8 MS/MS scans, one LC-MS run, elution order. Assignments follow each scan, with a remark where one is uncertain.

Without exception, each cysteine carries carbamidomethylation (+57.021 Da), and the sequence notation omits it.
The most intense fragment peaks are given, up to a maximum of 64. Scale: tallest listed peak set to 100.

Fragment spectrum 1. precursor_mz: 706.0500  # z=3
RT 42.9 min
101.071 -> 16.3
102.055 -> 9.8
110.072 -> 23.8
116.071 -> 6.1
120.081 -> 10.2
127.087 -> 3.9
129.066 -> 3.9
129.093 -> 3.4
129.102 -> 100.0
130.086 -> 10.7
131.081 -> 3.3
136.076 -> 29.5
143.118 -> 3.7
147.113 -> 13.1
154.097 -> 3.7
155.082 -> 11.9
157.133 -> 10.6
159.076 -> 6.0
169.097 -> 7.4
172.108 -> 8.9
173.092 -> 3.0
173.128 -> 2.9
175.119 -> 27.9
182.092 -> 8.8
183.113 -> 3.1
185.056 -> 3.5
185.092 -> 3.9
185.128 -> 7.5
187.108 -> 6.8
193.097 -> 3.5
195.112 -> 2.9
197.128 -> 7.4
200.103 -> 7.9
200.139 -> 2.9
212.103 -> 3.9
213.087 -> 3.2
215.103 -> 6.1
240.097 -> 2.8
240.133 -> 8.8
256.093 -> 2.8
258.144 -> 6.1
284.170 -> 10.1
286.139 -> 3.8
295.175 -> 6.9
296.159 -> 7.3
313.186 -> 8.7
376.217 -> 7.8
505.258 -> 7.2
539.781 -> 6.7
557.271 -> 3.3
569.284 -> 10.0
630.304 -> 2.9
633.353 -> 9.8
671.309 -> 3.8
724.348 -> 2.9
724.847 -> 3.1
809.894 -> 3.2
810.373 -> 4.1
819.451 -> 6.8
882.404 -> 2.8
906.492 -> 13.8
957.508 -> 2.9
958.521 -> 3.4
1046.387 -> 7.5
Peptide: QALLKQGQDNLSSVKETQK at M+1
ID confidence: 85%
Peak identities:
101.07,a1
102.06,imm(E)
129.10,y1-18
130.09,y1-17
147.11,y1
172.11,a2
182.09,b2-18
200.10,b2
258.14,y2-17
295.18,b3-18
296.16,b3-17
313.19,b3
376.22,y3
505.26,y4
539.78,b10-18^2
633.35,y5
819.45,y7
906.49,y8
958.52,y17^2

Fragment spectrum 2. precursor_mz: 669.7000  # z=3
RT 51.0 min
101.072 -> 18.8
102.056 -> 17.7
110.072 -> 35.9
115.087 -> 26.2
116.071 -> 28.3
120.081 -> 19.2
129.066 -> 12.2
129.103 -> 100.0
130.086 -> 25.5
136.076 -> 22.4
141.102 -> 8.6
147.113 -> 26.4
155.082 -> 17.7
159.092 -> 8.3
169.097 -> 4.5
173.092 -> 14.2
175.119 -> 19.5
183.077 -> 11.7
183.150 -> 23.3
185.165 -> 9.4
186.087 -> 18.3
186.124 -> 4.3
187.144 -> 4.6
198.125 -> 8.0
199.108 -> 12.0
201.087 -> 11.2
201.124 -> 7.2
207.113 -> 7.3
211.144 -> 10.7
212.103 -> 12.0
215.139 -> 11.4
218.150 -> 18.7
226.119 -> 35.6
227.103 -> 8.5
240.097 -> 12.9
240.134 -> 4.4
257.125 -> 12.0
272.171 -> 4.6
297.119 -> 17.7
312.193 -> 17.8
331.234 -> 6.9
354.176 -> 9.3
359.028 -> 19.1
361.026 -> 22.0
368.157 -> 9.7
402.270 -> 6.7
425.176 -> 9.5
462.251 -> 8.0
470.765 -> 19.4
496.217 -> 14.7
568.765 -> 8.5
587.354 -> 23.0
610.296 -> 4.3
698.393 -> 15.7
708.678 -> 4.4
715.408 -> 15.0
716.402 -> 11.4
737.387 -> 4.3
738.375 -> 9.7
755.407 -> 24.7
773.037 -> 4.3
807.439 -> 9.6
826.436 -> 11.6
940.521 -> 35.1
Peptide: LKEQGQAPITPQQGQALAK at M+1
ID confidence: 75%
Other possibilities: LKEQGQ(deam)APITPQQGQALAK (10%); LKEQ(deam)GQAPITPQQGQALAK (5%)
Peak identities for the first candidate:
101.07,imm(Q)
102.06,imm(E)
129.10,y1-18
130.09,y1-17
147.11,y1
201.12,y2-17
218.15,y2
257.13,int GQA
312.19,int PIT
331.23,y3
354.18,int PQQ
402.27,y4
462.25,y9-17^2
470.77,y9^2
587.35,y6
610.30,int PQQGQA
715.41,y7
737.39,b7-18
738.38,b7-17
755.41,b7
826.44,y8-17
940.52,y9

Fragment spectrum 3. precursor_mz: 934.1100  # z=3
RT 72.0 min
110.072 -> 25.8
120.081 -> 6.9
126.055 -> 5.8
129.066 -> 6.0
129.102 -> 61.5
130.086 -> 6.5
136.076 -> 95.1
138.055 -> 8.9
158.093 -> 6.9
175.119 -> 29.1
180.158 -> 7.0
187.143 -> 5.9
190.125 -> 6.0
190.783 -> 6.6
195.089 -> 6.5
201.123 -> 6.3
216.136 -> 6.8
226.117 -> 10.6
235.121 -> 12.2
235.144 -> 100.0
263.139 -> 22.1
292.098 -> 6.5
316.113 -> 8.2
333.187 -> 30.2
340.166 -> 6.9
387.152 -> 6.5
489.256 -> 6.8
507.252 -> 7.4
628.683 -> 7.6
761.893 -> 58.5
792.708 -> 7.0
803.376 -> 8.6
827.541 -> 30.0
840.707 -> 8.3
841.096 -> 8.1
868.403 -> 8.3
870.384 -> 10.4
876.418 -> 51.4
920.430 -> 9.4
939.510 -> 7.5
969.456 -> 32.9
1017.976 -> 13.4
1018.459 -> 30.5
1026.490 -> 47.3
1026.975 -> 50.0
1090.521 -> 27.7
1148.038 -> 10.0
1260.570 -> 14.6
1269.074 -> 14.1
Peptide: YVENNKNADNDWFRLESNKEGTR at M+1
ID confidence: 90%
Peak identities:
120.08,imm(F)
136.08,imm(Y)
158.09,y1-17
175.12,y1
235.14,a2
263.14,b2
333.19,y3
761.89,y12^2
803.38,y20^3
876.42,y14^2
920.43,y8
969.46,y16^2
1017.98,y17-17^2
1026.49,y17^2
1090.52,y18^2
1260.57,y21-17^2
1269.07,y21^2

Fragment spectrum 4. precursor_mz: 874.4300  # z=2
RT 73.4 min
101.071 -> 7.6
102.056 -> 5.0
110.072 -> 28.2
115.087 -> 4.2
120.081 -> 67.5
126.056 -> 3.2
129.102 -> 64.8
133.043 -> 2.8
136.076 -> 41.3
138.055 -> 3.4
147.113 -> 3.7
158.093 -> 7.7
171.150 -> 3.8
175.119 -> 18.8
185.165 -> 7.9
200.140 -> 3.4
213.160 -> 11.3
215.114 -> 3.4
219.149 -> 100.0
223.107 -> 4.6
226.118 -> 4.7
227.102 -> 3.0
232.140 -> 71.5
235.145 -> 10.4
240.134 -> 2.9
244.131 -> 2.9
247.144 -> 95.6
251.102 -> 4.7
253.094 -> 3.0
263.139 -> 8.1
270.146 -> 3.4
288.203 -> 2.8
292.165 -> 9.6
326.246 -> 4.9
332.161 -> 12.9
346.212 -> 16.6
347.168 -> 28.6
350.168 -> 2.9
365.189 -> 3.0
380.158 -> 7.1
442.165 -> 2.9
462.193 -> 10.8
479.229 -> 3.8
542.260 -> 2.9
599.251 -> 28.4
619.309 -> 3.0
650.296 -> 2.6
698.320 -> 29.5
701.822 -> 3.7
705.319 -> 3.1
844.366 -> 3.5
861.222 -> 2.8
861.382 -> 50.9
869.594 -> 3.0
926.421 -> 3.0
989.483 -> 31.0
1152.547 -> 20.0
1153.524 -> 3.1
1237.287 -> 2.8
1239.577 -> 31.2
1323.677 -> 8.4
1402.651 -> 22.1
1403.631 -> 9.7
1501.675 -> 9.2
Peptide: FVVYSYKYVHDDGR
ID confidence: 99%
Peak identities:
110.07,imm(H)
120.08,imm(F)
136.08,imm(Y)
158.09,y1-17
175.12,y1
215.11,y2-17
219.15,a2
223.11,int YS-28
232.14,y2
235.15,int VY-28
247.14,b2
251.10,int YS
253.09,int HD
263.14,int VY
292.17,int YK
346.21,b3
347.17,y3
462.19,y4
542.26,int YSYK
599.25,y5
698.32,y6
701.82,y11^2
844.37,y7-17
861.38,y7
989.48,y8
1152.55,y9
1239.58,y10
1402.65,y11

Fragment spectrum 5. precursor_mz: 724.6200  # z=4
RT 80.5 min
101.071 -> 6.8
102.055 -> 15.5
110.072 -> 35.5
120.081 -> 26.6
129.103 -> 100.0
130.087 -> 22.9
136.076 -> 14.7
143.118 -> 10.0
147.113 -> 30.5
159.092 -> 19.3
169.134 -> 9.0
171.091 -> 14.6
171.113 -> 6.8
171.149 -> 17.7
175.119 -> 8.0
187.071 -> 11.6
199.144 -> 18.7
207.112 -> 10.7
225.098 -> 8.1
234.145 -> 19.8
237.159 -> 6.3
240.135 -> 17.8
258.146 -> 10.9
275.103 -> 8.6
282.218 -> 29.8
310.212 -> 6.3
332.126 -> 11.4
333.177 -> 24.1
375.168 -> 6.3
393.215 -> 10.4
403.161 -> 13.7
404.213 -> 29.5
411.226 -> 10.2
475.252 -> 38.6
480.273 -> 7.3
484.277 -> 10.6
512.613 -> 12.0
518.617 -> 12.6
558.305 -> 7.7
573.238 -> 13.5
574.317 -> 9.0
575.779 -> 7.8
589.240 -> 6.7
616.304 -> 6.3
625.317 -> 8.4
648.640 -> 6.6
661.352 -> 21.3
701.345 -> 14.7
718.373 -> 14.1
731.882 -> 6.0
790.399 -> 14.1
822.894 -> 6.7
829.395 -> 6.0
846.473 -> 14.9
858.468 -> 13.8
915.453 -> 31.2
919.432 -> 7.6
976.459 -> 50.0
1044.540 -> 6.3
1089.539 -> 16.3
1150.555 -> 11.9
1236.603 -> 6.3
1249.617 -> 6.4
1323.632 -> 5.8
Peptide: (ac)-M(ox)LISSIKEKYPSHSFIGEESVAAGEK
ID confidence: 99%
Peak identities:
102.06,imm(E)
110.07,imm(H)
120.08,imm(F)
129.10,y1-18
130.09,y1-17
136.08,imm(Y)
147.11,y1
258.15,y2-18
333.18,y3
404.21,y4
475.25,y5
574.32,y6
661.35,y7
718.37,b12^2
790.40,y8
822.89,y16^2
919.43,y9
976.46,y10
1044.54,b18-18^2
1089.54,y11
1236.60,y12
1323.63,y13

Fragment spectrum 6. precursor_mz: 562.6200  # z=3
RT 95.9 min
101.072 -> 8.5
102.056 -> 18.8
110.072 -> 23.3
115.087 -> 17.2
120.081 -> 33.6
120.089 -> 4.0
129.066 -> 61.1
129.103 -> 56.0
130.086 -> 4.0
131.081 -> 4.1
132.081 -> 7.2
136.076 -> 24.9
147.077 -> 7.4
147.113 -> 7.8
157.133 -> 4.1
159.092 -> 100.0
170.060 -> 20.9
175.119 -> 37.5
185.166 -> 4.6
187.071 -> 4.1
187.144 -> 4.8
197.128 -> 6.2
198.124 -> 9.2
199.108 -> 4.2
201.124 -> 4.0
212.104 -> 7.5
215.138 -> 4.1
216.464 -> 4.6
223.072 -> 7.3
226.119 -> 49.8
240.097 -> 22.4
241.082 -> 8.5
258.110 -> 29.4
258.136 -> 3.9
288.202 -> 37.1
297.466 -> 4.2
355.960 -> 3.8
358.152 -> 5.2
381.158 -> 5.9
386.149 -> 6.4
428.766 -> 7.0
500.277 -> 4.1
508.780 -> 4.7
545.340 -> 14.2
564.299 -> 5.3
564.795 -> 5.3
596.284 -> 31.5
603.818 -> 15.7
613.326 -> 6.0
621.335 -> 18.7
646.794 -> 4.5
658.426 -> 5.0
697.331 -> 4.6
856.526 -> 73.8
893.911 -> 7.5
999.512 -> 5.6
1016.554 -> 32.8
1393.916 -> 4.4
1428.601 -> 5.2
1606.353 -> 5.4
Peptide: EQWPQCPTIKEIR at M+1
ID confidence: 90%
Peak identities:
101.07,imm(Q)
102.06,a1
159.09,imm(W)
175.12,y1
187.14,int TI-28
197.13,int TI-18
198.12,int PQ-28
199.11,int PT
215.14,int TI
226.12,int PQ
240.10,b2-18
241.08,b2-17
258.11,b2
288.20,y2
386.15,int PQC
428.77,y7^2
508.78,y8^2
545.34,y4
564.30,y9-17^2
564.80,y9-17^2 13C
621.34,y10^2
658.43,y5
697.33,int PQCPTI
856.53,y7
1016.55,y8

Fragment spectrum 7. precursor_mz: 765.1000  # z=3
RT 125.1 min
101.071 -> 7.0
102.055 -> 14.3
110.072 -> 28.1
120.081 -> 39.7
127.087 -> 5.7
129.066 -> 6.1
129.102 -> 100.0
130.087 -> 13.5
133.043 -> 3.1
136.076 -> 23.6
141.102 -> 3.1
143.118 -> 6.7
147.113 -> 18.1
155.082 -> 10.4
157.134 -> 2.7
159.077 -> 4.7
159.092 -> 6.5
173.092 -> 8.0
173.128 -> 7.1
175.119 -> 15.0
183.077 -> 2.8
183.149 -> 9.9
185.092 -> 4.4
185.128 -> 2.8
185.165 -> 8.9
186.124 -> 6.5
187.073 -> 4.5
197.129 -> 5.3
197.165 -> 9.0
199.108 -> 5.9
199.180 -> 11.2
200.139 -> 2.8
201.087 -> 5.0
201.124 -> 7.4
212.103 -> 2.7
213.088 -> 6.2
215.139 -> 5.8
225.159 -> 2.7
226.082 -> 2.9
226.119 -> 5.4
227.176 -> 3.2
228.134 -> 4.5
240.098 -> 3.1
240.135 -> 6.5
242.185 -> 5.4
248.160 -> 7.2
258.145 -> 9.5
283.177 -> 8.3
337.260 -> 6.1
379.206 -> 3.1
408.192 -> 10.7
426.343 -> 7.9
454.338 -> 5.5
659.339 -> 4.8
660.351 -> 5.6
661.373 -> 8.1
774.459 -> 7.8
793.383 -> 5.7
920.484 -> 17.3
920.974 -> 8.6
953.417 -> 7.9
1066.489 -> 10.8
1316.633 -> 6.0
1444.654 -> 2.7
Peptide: KLLVPGKIQHILCTGNLCTK
ID confidence: 90%
Peak identities:
101.07,imm(Q)
110.07,imm(H)
129.10,y1-18
130.09,y1-17
133.04,imm(C(cam))
147.11,y1
225.16,b2-17
242.19,b2
248.16,y2
283.18,int PGK
337.26,b3-18
379.21,int IQH
408.19,y3
426.34,a4
454.34,b4
661.37,int PGKIQH
793.38,y7
920.48,y16^2
953.42,y8
1066.49,y9
1316.63,y11

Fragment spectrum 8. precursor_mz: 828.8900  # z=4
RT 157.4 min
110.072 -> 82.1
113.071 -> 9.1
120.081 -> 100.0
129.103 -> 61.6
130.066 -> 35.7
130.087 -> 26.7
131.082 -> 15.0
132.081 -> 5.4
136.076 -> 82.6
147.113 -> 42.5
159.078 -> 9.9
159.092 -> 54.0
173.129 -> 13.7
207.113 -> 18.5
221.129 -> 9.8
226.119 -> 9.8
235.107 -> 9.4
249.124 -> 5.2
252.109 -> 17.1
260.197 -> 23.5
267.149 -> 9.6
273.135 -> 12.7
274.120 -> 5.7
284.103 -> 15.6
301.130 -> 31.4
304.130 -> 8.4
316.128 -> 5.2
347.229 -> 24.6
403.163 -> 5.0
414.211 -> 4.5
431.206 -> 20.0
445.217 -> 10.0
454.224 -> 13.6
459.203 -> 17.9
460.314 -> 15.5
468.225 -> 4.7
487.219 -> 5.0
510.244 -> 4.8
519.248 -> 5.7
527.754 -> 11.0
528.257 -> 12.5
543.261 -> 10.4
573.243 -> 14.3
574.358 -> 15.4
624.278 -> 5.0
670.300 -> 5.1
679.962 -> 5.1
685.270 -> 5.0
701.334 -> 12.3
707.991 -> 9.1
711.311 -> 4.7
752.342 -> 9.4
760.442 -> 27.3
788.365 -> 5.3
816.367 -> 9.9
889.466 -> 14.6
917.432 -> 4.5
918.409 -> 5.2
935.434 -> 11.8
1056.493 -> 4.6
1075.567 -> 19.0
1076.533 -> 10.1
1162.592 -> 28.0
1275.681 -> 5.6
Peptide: GTYHNKSFFTDDDKQDHLSWEWNLSIK at M+1
ID confidence: 90%
Peak identities:
110.07,imm(H)
120.08,imm(F)
129.10,y1-18
130.09,y1-17
131.08,a2
136.08,imm(Y)
147.11,y1
159.08,b2
159.09,imm(W)
207.11,int SF-28
221.13,int FT-28
235.11,int SF
249.12,int FT
252.11,int HN
260.20,y2
273.14,int YH-28
274.12,int SW
301.13,int YH
304.13,b3-18
316.13,int WE
347.23,y3
403.16,int SWE
414.21,int WNL
431.21,a4
459.20,b4
460.31,y4
468.23,b8^2
487.22,int DDKQ
543.26,int EWNL
573.24,b5
574.36,y5
701.33,b6
760.44,y6
788.37,b7
889.47,y7
917.43,b8-18
918.41,b8-17
935.43,b8
1056.49,y17-17^2
1075.57,y8
1162.59,y9
1275.68,y10

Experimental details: Origin (species): Homo sapiens. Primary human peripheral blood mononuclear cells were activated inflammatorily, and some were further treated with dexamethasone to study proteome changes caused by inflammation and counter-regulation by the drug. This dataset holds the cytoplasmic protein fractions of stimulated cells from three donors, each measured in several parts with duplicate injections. Conditions of this sample: material: peripheral blood mononuclear cells; treatment: inflammatory stimulation; extract: cytoplasmic protein fraction; method: Q Exactive, shotgun LC-MS/MS. Proteolytic enzyme: trypsin. Peptides were fragmented with HCD.